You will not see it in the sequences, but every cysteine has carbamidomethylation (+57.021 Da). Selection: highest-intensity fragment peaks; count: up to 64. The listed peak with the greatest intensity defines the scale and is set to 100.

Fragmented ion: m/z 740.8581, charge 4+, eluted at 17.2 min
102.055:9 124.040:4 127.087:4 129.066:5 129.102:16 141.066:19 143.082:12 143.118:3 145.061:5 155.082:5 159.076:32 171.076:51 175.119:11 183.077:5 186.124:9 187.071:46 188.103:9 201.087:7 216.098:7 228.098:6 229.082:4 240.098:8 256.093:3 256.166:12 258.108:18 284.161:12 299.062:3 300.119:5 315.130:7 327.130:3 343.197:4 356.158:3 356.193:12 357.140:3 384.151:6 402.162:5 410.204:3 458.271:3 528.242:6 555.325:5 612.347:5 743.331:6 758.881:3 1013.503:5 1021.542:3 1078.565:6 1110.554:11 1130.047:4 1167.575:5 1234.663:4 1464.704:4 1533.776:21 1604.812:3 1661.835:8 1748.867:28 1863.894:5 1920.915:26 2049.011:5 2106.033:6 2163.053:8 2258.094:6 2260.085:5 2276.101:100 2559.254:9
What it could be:
1. GEAGSP[Oxidation]GIP[Oxidation]GGKGDSGAP[Oxidation]GERGPP[Oxidation]GAAGPP[Oxidation]GLR: moderate, 65%
Neutral mass: 2959.403 Da
Peaks accounted for:
2276.101 → y25
171.076 → internal-P[Oxidation]G
187.071 → b2
159.076 → a2
1748.867 → y19
1920.915 → y21
1533.776 → y16
258.108 → b3
284.161 → internal-P[Oxidation]GI
356.193 → internal-P[Oxidation]GGK
143.082 → internal-AA
175.119 → y1
102.055 → immonium E
186.124 → internal-GK
2559.254 → y28
2163.053 → y24
240.098 → b3-H2O
1661.835 → y18
315.130 → b4
201.087 → internal-EA
216.098 → internal-AGS
2258.094 → y25-H2O
228.098 → internal-P[Oxidation]GG
528.242 → internal-P[Oxidation]GGKGD
1078.565 → y12
2106.033 → y23
384.151 → b5-H2O
2049.011 → y22
145.061 → internal-GS
555.325 → y5
300.119 → internal-P[Oxidation]GE
129.066 → internal-AG
402.162 → b5
1863.894 → y20
612.347 → y6
155.082 → internal-GP
183.077 → internal-EA-H2O
1130.047 → y25-NH3^2
127.087 → internal-GP-CO
1234.663 → y13
1021.542 → y11
758.881 → y16-NH3^2
1604.812 → y17
410.204 → internal-PP[Oxidation]GAA
458.271 → y4

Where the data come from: Material from Equus caballus was analysed. Sample details: material: superficial digital flexor tendon interfascicular matrix; time: 1-2 years. Proteolysis: trypsin. Tandem mass spectra were obtained on Q Exactive.